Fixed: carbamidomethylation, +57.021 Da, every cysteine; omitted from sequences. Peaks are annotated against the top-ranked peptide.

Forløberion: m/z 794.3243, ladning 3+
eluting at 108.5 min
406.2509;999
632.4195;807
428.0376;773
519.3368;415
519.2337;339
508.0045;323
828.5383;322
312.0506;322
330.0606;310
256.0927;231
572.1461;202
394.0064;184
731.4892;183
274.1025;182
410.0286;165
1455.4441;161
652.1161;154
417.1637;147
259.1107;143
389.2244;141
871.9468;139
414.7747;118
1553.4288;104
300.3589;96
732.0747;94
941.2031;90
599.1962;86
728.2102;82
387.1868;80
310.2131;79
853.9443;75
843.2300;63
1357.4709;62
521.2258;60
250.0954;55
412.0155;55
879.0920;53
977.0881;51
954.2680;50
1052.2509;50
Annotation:
| m/z | ion |
|---|---|
| 406.25 | y4+ |
| 519.34 | y5+ +I |
| 632.42 | y6+ +L |
| 731.49 | y7+ +V |
| 828.54 | y8+ +P |
| 414.77 | y8++ |
| 274.10 | b3+ +DSA |
| 387.19 | b4+ +L |
| 1553.43 | b13+ |
| 389.22 | y4-NH3+ |
| 256.09 | b3-H2O+ |
| 1455.44 | b13-H3PO4+ |
| 310.21 | int. PVL |
Leading candidate: DSALQDT[Phospho]DDS[Phospho]DDDPVLIPGAR[Label:13C(6)] - 0.90
Formula: C84[13C]6H145N25O46P2; Share of listed intensity explained: 48%; Bonds covered: 7 of 20; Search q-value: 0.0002; Protein's organism: Homo sapiens; Order not fixed by the main ion series: D1-A3, Q5-D13, P18-R21

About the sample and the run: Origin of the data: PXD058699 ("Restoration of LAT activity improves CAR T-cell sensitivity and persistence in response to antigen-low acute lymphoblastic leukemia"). Origin (species): Homo sapiens. Sample details: strain: Jurkat (CD22BBz CAR clone) co-incubated with NALM6; material: cells; time: 15 min co-incubation; extract: phosphopeptides (TiO2 and Fe-NTA enrichment); fraction: high pH fraction 6. enzyme=trypsin. Setup: Q Exactive HF-X, HCD.